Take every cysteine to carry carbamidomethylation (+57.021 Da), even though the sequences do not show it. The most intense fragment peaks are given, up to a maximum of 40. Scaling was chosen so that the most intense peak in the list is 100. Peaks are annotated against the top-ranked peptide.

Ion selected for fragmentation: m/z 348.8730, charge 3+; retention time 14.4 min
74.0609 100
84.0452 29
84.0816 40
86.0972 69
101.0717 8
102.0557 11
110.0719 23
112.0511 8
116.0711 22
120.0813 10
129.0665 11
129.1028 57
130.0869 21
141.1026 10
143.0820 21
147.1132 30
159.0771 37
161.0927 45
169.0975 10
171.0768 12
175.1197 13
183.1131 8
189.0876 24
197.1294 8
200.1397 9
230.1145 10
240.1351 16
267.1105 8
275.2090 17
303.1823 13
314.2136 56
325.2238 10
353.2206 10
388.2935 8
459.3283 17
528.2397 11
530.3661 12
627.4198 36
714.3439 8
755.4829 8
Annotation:
147.1132 y(1)
74.0609 y(1)^2+
275.2090 y(2)
388.2935 y(3)
459.3283 y(4)
530.3661 y(5)
627.4198 y(6)
314.2136 y(6)^2+
755.4829 y(8)
189.0876 b(2)
129.1028 y(1)-18
130.0869 y(1)-17
171.0768 b(2)-18
161.0927 a(2)
101.0717 int. GA-28
129.0665 int. GA
141.1026 int. AP-28
143.0820 int. AA
159.0771 int. TG
169.0975 int. AP
230.1145 int. TGA
240.1351 int. APA
353.2206 int. PAAI
84.0816 Imm-K-17
86.0972 Imm-L/I
Leading candidate: TSTGAPAAIKK
ID confidence: very high
Molecular formula: C45H81N13O15
Monoisotopic mass: 1043.5975 Da
Precursor mass error: -0.3 ppm
Share of listed intensity explained: 78%
Bond coverage: 8 of 10
From protein: Macrophage-capping protein (CAPG, P40121)
Position in protein: 128-138
Order not shown by the fragments: T1-S2, G4-A5

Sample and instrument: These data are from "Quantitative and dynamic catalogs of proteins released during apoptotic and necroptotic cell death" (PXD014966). Source species: Homo sapiens. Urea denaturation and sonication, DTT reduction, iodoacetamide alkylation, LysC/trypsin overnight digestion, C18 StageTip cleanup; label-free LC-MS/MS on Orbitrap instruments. Protease used: trypsin. Fragmentation | HCD.